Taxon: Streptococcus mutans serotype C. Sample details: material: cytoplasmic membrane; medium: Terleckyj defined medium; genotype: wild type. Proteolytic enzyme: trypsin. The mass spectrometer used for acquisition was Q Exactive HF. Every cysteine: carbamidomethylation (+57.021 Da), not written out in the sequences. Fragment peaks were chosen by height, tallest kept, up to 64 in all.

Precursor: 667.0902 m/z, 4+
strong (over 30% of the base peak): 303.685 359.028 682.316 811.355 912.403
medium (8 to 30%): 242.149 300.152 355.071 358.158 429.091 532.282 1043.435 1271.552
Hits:
#1 GILGELQLSQIIEDIMTESQYER (tentative, 60%)
#2 another sequence or form (tentative, 40%)
Measured neutral mass: 2664.332 Da
Peak assignments:
242.15 internal LQ
300.15 internal LGE
358.16 internal IED
682.32 y5
811.36 y6
912.40 y7
1043.44 y8
1271.55 y10